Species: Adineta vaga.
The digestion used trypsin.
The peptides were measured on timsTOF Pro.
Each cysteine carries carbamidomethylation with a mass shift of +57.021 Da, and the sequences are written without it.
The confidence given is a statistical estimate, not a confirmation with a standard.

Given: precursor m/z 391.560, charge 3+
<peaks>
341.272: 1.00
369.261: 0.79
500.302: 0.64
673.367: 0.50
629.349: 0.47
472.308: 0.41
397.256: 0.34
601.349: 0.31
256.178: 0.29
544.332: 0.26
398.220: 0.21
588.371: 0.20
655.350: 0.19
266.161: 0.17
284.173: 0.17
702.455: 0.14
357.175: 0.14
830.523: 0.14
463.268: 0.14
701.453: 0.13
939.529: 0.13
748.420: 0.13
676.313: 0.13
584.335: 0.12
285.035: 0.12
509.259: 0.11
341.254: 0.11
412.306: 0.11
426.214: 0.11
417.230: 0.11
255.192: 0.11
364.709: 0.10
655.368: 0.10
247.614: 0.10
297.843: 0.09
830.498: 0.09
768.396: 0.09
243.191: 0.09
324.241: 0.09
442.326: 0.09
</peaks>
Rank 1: RVLMEFIHK (confident)
Modified residues: none; Formula: C54H89N15O12S; Monoisotopic mass: 1171.6536 Da; Explained intensity: 66%; Measured neutral mass: 1171.658 Da
Ions assigned:
<peaks>
341.272: 1.00 a3
369.261: 0.79 b3
500.302: 0.64 b4
673.367: 0.50 y5
629.349: 0.47 b5
472.308: 0.41 a4
397.256: 0.34 y3
601.349: 0.31 a5
256.178: 0.29 b2
544.332: 0.26 y4
398.220: 0.21 FIH internal
588.371: 0.20 unassigned
655.350: 0.19 y5-H2O
266.161: 0.17 y2-H2O
284.173: 0.17 y2
702.455: 0.14 unassigned
357.175: 0.14 unassigned
830.523: 0.14 unassigned
463.268: 0.14 unassigned
701.453: 0.13 unassigned
939.529: 0.13 unassigned
748.420: 0.13 unassigned
676.313: 0.13 unassigned
584.335: 0.12 unassigned
285.035: 0.12 unassigned
509.259: 0.11 unassigned
341.254: 0.11 unassigned
412.306: 0.11 unassigned
426.214: 0.11 unassigned
417.230: 0.11 unassigned
255.192: 0.11 unassigned
364.709: 0.10 unassigned
655.368: 0.10 unassigned
247.614: 0.10 unassigned
297.843: 0.09 unassigned
830.498: 0.09 unassigned
768.396: 0.09 unassigned
243.191: 0.09 unassigned
324.241: 0.09 unassigned
442.326: 0.09 unassigned
</peaks>